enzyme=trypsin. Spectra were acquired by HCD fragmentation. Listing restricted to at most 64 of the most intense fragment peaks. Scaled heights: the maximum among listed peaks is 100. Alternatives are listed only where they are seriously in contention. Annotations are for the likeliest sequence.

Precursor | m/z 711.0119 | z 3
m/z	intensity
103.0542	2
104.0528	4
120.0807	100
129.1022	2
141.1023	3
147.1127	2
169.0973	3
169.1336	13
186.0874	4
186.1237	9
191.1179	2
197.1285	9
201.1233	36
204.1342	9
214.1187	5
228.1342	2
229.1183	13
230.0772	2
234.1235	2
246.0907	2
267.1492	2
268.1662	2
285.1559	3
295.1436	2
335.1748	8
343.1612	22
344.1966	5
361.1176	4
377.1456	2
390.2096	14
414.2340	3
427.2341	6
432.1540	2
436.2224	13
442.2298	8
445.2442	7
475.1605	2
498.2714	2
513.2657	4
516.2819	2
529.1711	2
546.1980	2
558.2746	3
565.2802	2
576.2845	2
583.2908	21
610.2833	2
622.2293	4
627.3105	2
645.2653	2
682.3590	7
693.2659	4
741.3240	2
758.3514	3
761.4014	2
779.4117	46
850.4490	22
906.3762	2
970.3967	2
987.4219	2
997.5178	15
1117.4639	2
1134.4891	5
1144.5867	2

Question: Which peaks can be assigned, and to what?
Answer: 147.1127: y1; 204.1342: y2; 335.1748: y3; 436.2224: y4; 583.2908: y5; 682.3590: y6; 779.4117: y7; 390.2096: y7++; 850.4490: y8; 997.5178: y9; 1144.5867: y10; 229.1183: b2; 343.1612: b3; 442.2298: b4; 513.2657: b5; 627.3105: b6; 758.3514: b7; 987.4219: b9; 1134.4891: b10; 129.1022: y1-H2O; 186.1237: y2-H2O; 565.2802: y5-H2O; 761.4014: y7-H2O; 610.2833: b6-NH3; 741.3240: b7-NH3; 970.3967: b9-NH3; 1117.4639: b10-NH3; 201.1233: a2; 414.2340: a4; 141.1023: int(AP-CO); 169.0973: int(AP); 169.1336: int(PV-CO); 186.0874: int(AN); 197.1285: int(PV); 214.1187: int(NV); 228.1342: int(LN); 230.0772: int(DN); 246.0907: int(NM); 267.1492: int(FF-CO); 268.1662: int(APV); 285.1559: int(NVA); 295.1436: int(FF); 344.1966: int(PVF); 361.1176: int(NMD); 377.1456: int(DNF); 432.1540: int(ANMD); 445.2442: int(PVFT); 475.1605: int(NMDN); 576.2845: int(PVFTM); 104.0528: Imm-M; 120.0807: Imm-F

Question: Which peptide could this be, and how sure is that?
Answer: DLNVANMDNFFAPVFTMGK
Match confidence: strong, 90%

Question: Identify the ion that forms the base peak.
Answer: Ion Imm-F is the peak at m/z 120.0807: the immonium ion of phenylalanine.

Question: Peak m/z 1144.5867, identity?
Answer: The signal at m/z 1144.5867 corresponds to y10, namely the last 10 residues (FFAPVFTMGK), charge 1+.

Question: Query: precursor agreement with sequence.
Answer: The calculated value is m/z 711.0044, and the resulting error is +10.5 ppm.

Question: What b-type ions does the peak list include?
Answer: b2, b3, b4, b5, b6, b7, b9 and b10.